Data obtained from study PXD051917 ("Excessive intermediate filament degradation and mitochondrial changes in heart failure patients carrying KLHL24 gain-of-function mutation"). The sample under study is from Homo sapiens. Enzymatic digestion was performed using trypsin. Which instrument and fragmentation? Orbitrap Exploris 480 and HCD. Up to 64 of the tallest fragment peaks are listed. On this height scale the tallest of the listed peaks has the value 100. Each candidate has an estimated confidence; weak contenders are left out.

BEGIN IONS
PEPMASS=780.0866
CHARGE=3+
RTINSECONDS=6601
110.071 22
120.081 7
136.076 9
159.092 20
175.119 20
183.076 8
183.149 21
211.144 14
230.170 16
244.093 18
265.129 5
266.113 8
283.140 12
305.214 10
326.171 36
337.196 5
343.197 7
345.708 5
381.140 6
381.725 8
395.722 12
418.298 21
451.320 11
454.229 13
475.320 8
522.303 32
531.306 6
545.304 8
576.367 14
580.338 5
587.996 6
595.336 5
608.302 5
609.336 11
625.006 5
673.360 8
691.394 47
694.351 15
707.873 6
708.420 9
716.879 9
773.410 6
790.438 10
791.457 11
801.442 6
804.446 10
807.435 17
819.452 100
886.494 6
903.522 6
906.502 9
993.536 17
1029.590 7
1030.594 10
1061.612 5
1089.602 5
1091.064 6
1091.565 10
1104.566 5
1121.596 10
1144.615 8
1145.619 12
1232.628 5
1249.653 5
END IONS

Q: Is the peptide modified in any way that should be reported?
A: Yes, the peptide carries a TMTpro tag on the N-terminus.

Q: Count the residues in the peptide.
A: The peptide is 17 residues long.

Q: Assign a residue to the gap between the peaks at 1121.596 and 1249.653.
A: The residue matching the gap of 128.057 is glutamine (Q), residue mass 128.059.

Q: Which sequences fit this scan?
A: (+304.21)-RAEEIWQQSVIGDYLAR (0.99)

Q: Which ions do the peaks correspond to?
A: immonium Y = 136.08, immonium W = 159.09, y1+ = 175.12, whole tag = 305.21, b4++ = 395.72, y4+ = 522.30, b6++ = 545.30, b7++ = 609.34, b8++ = 673.36, y6+ = 694.35, b9-H2O++ = 707.87, b9++ = 716.88, b4-NH3+ = 773.41, b4+ = 790.44, y7+ = 807.44, b5-NH3+ = 886.49, b5+ = 903.52, y8+ = 906.50, y9+ = 993.54, a6+ = 1061.61, b6+ = 1089.60, y10-NH3+ = 1104.57, y10+ = 1121.60, y11-NH3+ = 1232.63, y11+ = 1249.65

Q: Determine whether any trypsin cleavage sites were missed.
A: The missed-cleavage count is 1, with no cut after R1.

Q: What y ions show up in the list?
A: y1, y4, y6, y7, y8, y9, y10 and y11.

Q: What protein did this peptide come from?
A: Nucleolar transcription factor 1 (UBTF, P17480), residues 487 to 503.